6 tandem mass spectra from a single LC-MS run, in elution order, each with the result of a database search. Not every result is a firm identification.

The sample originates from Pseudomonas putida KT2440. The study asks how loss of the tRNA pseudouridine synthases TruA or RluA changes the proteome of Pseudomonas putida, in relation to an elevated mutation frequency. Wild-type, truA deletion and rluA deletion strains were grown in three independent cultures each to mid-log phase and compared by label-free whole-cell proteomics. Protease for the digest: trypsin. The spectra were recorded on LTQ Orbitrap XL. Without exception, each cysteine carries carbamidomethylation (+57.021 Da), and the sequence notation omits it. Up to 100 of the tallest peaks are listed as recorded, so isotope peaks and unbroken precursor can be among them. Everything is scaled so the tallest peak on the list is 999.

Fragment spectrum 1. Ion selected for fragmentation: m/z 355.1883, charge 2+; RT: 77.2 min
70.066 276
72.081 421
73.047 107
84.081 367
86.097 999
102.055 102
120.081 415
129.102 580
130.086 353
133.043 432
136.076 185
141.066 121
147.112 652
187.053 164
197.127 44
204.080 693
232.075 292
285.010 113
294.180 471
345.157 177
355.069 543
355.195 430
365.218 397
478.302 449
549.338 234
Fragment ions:
72.08  imm. V
84.08  imm. K-NH3
120.08  imm. F
129.10  y(1)-H2O
130.09  y(1)-NH3
147.11  y(1)
294.18  y(2)
345.16  b(4)
365.22  y(3)
Ranking:
1. VMGGAFK	highly likely, 90%
PTMs: none; Calculated mass: 708.3629 Da; Mass error: -1.2 ppm; Intensity explained: 42%; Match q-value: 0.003; Residues the ladder does not order: V1-G4

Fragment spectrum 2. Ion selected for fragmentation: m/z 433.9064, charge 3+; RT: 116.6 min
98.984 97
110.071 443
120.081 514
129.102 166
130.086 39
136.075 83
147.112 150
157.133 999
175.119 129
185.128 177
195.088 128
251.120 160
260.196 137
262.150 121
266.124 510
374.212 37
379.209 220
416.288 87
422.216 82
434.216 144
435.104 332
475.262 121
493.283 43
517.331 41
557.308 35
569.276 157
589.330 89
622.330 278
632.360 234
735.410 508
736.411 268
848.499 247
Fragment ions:
110.07  imm. H
120.08  imm. F
129.10  y(1)-H2O
130.09  y(1)-NH3
147.11  y(1)
260.20  y(2)
416.29  y(4)
422.22  b(4)
517.33  y(5)
569.28  b(5)
632.36  y(6)
Ranking:
1. NGHLFVDTGVIK	about even, 50%
2. NGHLFVDTGVLK	about even, 50%
Mass alone cannot separate the I and L versions.
Looks chimeric with: ALAGHILFTAQR [z=3] - y(1) 175.12, b(2) 185.13, y(3) 374.21, y(4) 475.26, y(5) 622.33, y(6) 735.41, y(7) 848.50

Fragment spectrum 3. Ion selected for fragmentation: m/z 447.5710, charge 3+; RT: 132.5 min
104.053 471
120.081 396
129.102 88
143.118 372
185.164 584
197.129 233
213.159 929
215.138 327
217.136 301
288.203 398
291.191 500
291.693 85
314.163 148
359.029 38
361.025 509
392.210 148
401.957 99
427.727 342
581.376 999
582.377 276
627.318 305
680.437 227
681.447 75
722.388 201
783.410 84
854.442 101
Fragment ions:
104.05  imm. M
215.14  a(2)
288.20  y(2)
314.16  y(5) 2+
392.21  y(7) 2+
427.73  y(8) 2+
627.32  y(5)
783.41  y(7)
854.44  y(8)
Ranking:
1. ELMLAGVSHDLR	highly likely, 90%
PTMs: none; Calculated mass: 1339.6918 Da; Mass error: -0.5 ppm; Intensity explained: 28%; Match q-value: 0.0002; Residues the ladder does not order: E1-L4, G6-V7, S8-D10, L11-R12

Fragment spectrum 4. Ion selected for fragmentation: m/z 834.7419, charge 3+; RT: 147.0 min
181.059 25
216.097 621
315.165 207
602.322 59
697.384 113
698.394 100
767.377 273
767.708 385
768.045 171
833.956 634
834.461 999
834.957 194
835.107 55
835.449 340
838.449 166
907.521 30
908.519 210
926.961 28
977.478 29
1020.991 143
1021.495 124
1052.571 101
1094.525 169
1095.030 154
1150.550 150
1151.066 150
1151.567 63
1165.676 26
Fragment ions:
216.10  b(2)
315.17  b(3)
602.32  y(5)
838.45  y(7)
926.96  y(17) 2+
977.48  y(18) 2+
1020.99  y(19) 2+
1021.50  y(19) 2+ 13C
1052.57  y(9)
1094.53  y(20) 2+
1095.03  y(20) 2+ 13C
Ranking:
1. SQVFSTADDNQSAVTIHVLQGER	highly likely, 90%
PTMs: none; Calculated mass: 2501.2146 Da; Mass error: -4.3 ppm; Intensity explained: 31%; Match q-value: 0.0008; Residues the ladder does not order: S1-Q2, A7-V14, T15-I16, H17-V18, L19-R23

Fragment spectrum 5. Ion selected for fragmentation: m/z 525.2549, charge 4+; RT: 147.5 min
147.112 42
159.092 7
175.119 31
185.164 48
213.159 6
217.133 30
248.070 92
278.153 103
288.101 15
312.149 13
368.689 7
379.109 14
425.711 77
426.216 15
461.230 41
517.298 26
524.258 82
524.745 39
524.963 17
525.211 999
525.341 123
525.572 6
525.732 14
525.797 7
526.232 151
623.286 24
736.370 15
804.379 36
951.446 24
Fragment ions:
147.11  y(1)
159.09  imm. W
312.15  b(5) 2+
368.69  b(6) 2+
425.71  b(7) 2+
426.22  b(7) 2+ 13C
461.23  b(8) 2+
623.29  b(5)
736.37  b(6)
804.38  y(6)
951.45  y(7)
Ranking:
1. RHEAELNAEPFDWNLEK	highly likely, 90%
PTMs: none; Calculated mass: 2096.9916 Da; Mass error: -0.5 ppm; Intensity explained: 14%; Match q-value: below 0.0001; Residues the ladder does not order: R1-E5, E9-P10, D12-E16

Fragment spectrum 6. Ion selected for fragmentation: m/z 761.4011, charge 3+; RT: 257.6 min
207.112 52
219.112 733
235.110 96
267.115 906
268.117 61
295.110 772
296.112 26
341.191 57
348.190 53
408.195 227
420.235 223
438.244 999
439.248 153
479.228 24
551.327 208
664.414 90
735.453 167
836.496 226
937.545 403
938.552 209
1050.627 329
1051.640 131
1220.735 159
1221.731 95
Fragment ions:
267.12  a(2)
268.12  a(2) 13C
295.11  b(2)
296.11  b(2) 13C
341.19  y(3)
348.19  int LAY
408.20  b(3)
420.24  y(4)-H2O
438.24  y(4)
439.25  y(4) 13C
479.23  b(4)
551.33  y(5)
664.41  y(6)
735.45  y(7)
836.50  y(8)
937.55  y(9)
938.55  y(9) 13C
1050.63  y(10)
1051.64  y(10) 13C
1220.74  y(12)
1221.73  y(12) 13C
Ranking:
1. YMLAYASDFGLLTTALLPHGK	almost certain, 99%
PTMs: none; Calculated mass: 2281.1817 Da; Mass error: -0.1 ppm; Intensity explained: 86%; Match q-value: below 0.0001; Residues the ladder does not order: Y1-M2, Y5-F9, G10-L11, H19-K21